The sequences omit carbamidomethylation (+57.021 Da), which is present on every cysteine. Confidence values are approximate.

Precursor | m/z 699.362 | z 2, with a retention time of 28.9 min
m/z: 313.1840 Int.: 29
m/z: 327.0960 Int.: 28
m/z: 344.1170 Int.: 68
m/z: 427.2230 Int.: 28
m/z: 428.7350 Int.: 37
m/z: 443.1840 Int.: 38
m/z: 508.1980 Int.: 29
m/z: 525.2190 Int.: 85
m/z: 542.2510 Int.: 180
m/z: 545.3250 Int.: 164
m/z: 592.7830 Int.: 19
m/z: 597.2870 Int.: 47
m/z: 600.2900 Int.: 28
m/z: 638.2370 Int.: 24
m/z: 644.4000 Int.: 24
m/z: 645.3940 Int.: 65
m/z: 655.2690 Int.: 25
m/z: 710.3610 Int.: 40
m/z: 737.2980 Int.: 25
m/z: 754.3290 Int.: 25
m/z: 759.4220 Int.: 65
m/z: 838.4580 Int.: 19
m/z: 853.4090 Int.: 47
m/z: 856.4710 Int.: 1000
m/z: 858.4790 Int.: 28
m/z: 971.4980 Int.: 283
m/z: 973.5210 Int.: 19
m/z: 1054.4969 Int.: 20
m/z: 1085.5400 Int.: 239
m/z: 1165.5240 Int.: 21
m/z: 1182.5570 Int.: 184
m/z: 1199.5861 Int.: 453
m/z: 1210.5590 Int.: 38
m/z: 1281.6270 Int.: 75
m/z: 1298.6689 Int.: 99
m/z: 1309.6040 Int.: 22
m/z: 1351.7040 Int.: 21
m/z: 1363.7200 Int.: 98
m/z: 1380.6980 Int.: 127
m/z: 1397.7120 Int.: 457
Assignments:
545.3250  y5
644.4000  y6
759.4220  y7
856.4710  y8
428.7350  y8^2
971.4980  y9
1085.5400  y10
1199.5861  y11
600.2900  y11^2
1298.6689  y12
313.1840  b3
427.2230  b4
542.2510  b5
754.3290  b7
853.4090  b8
838.4580  y8-H2O
1182.5570  y11-NH3
1281.6270  y12-NH3
525.2190  b5-NH3
737.2980  b7-NH3
1397.7120  p
344.1170  NND internal
443.1840  VNND internal
597.2870  PDVGDL internal
Proposed peptide: VVNNDPDVGDLLK
Assignment confidence: very strong
PTMs: none
Calculated mass: 1396.7198 Da
Share of listed intensity explained: 86%
Bonds covered: 8 of 12
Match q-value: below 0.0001
From protein: Alpha-1,4 glucan phosphorylase (PDIGIT_LOCUS213, A0A9W4XCY4)
Protein's organism: Periconia digitata
Precursor neutral mass: 1396.709 Da
Order not shown by the fragments: G9-K13

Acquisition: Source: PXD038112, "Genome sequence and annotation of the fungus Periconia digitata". Source organism: Periconia digitata. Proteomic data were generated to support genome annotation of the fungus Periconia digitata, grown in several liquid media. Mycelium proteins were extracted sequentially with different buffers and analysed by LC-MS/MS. Recorded for this sample: strain: Y3 (CNCM I-4278); material: mycelium. Proteolysis: trypsin. Acquired on timsTOF Pro.